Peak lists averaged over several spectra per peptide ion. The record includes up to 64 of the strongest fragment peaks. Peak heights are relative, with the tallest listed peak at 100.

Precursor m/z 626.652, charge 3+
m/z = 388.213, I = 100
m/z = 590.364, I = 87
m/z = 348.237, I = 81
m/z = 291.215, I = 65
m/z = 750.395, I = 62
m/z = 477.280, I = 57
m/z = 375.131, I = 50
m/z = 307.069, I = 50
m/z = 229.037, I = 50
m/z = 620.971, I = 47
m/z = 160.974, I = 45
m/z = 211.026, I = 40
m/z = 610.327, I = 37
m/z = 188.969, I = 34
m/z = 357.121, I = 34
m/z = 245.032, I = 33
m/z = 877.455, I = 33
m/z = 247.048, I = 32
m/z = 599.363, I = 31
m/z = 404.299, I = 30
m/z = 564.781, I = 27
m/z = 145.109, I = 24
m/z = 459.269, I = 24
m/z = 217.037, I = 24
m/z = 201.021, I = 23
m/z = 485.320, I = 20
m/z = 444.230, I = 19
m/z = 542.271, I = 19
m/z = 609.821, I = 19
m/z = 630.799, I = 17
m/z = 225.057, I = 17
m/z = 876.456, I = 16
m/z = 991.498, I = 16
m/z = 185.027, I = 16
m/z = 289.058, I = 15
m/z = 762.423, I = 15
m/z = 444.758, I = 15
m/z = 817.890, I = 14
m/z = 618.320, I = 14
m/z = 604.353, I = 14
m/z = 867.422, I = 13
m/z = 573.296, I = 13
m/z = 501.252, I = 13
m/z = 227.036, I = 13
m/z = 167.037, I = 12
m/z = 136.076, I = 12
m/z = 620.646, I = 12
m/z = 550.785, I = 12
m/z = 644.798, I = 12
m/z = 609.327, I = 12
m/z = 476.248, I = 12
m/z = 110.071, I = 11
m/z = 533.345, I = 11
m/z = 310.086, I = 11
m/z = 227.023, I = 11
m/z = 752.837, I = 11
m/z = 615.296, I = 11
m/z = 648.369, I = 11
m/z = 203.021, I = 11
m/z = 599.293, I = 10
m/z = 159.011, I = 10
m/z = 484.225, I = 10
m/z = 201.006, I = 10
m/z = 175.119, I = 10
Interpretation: [iTRAQ4plex]-VIQNYDNHC[Carbamidomethyl]LEGK[iTRAQ4plex]
Posterior probability: 99%
Modifications: an iTRAQ 4-plex tag on the N-terminus, carbamidomethylation on C9 and an iTRAQ 4-plex tag on K13
Chemical formula: C75[13C]6H128N22[15N]2O25S
Monoisotopic mass: 1876.9345 Da
Order taken from the database: I2-Q3
Assignments:
590.364 y4
348.237 y2
291.215 y1
750.395 y5
477.280 y3
620.971 precursor-NH3+++
877.455 b6
599.363 b4
564.781 b8++
145.109 whole tag
459.269 y3-H2O
485.320 b3
444.230 y6++
991.498 b7
762.423 b5
817.890 y12++
501.252 y7++
136.076 imm. Y
620.646 precursor-H2O+++
644.798 b9++
110.071 imm. H
752.837 y11-NH3++

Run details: Taxon: Plasmodium falciparum. Tandem mass spectra were obtained by HCD.